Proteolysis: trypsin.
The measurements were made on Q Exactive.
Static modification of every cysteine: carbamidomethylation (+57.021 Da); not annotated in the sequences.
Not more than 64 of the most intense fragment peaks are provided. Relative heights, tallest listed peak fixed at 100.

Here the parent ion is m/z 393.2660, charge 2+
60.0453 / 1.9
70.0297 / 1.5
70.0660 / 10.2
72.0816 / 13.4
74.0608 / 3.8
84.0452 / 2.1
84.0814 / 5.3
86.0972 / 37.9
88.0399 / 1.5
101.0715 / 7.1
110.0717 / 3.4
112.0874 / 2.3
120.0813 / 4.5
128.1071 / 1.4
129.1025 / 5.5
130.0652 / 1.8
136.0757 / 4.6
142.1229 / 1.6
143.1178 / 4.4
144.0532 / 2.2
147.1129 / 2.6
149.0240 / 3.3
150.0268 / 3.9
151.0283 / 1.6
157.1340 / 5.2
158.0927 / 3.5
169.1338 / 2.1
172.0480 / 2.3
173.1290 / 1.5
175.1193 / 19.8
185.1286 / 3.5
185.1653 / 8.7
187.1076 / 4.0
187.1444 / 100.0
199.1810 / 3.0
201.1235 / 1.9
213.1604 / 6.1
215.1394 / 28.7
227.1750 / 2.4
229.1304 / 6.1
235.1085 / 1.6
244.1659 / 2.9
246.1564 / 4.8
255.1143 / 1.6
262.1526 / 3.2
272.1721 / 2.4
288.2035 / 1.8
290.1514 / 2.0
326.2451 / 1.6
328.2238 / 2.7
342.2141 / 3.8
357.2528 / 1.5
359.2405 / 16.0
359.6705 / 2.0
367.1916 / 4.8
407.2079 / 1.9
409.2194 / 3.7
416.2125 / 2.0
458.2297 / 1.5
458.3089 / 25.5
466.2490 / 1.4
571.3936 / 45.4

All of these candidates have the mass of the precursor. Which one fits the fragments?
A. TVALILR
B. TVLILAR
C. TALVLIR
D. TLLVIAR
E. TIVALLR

D. Tally of matched b and y ions: 3 for A, 4 for B, 2 for C, 7 for D and 4 for E.

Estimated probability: 99%
Fragment assignments: immonium V at 72.0816, a1 at 74.0608, immonium L/I at 86.0972, immonium R-NH3 at 112.0874, int(IA-CO) at 157.1340, y1-NH3 at 158.0927, y1 at 175.1193, int(IA) at 185.1286, int(LV-CO) at 185.1653, a2 at 187.1444, int(LL-CO) at 199.1810, int(LV) at 213.1604, b2 at 215.1394, int(LL) at 227.1750, y2-NH3 at 229.1304, y2 at 246.1564, int(LLV) at 326.2451, b3 at 328.2238, y3-NH3 at 342.2141, y3 at 359.2405, y4 at 458.3089, y5 at 571.3936